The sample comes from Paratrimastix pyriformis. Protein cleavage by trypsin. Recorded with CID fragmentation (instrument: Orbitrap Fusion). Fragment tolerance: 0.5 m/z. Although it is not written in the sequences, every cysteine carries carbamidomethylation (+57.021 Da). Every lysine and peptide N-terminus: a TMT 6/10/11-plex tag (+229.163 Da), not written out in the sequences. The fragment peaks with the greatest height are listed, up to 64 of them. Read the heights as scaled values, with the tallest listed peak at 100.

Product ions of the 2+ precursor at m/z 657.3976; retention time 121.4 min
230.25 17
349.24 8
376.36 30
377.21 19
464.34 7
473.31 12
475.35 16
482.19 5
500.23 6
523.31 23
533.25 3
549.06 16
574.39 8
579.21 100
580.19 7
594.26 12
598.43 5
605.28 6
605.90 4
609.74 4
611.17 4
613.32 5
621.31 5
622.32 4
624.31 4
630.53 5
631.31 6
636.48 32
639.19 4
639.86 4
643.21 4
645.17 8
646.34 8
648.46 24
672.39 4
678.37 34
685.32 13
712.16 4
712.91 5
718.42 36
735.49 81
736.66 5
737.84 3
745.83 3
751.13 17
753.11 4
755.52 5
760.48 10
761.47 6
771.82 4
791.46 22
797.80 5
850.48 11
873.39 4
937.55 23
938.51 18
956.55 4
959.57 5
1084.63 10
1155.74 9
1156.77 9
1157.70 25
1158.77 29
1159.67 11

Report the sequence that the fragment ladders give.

The precursor ion (m/z 657.3976, charge 2+) has a neutral mass of 1312.781 Da.

For the y series, read from the C-terminus and start from water plus a proton (19.018):
y1 376.36: +357.34 = K(+229.16)
y2 523.31: +146.95 = F
y3 636.48: +113.17 = L/I
y4 735.49: +99.01 = V
y5 850.48: +114.99 = D
y6 937.55: +87.07 = S
Subtract the last y ion from the whole peptide (MH+): 376.24 = F with the terminal +229.16

b series, read from the N-terminus, beginning at a proton (1.007):
b1 377.21: +376.20 = F with the terminal +229.16
b2 464.34: +87.13 = S
b3 579.21: +114.87 = D
b4 678.37: +99.16 = V
b5 791.46: +113.09 = L/I
Beyond the last b ion, up to the whole peptide (MH+, less water): 504.32 = tentatively F + K(+229.16), or K(+229.16) + M(+15.99), order unknown

The matching peptide is FSDVLFK; 1312.780 Da is its calculated mass. Telling L from I takes more than these masses.

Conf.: very high
Annotation: {"376.36": "y1", "523.31": "y2", "636.48": "y3", "735.49": "y4", "850.48": "y5", "937.55": "y6", "377.21": "b1", "464.34": "b2", "579.21": "b3", "678.37": "b4", "791.46": "b5", "718.42": "y4-NH3", "349.24": "a1", "648.46": "prec-H2O 2+", "580.19": "b3 M+1", "736.66": "y4 M+1"}